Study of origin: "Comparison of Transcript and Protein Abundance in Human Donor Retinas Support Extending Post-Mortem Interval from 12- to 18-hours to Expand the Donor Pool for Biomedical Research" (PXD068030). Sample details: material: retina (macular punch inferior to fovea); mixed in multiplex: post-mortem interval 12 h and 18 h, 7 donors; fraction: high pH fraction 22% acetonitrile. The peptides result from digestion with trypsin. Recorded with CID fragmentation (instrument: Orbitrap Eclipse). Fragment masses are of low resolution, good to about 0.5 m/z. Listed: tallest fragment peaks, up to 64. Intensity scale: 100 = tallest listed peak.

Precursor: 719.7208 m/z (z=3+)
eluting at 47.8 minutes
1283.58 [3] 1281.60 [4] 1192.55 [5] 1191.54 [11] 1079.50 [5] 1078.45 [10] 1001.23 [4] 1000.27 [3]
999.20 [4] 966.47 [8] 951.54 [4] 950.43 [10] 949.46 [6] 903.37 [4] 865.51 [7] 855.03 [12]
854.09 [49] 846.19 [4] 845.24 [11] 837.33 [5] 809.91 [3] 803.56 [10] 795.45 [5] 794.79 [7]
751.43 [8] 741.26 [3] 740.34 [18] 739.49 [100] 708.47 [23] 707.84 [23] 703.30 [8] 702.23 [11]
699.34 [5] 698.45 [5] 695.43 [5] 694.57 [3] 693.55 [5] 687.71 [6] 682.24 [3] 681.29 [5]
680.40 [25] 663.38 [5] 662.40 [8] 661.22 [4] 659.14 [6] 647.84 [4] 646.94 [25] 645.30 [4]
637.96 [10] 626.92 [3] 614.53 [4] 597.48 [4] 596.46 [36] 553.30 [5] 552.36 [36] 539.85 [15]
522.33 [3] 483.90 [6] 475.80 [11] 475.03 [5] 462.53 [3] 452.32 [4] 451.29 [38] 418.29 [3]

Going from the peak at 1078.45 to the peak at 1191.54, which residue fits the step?
The interval measures 113.09 and matches leucine or isoleucine (L/I), residue mass 113.08.

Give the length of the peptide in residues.
Number of residues: 14.

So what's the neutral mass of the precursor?
2156.141 Da, calculated as (m/z − 1.00728) × 3.

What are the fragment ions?
451.29 [y1], 452.32 [y1 13C], 475.80 [b6²⁺], 539.85 [b7²⁺], 552.36 [y2], 553.30 [y2 13C], 596.46 [b8²⁺], 637.96 [b9-H2O²⁺], 646.94 [b9²⁺], 662.40 [y3-H2O], 680.40 [y3], 681.29 [y3 13C], 739.49 [b11²⁺], 751.43 [y4], 803.56 [b12²⁺], 837.33 [b5], 854.09 [b13²⁺], 865.51 [y5], 949.46 [y6-NH3], 950.43 [b6], 951.54 [b6 13C], 966.47 [y6], 1078.45 [b7], 1191.54 [b8], 1192.55 [b8 13C]

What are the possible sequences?
[TMTpro]-AADC[Carbamidomethyl]DLQITNAQTK[TMTpro]
Confidence in the match: 99%

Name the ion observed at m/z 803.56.
m/z 803.56 = b12²⁺; the first 12 residues (AADCDLQITNAQ), charge 2+.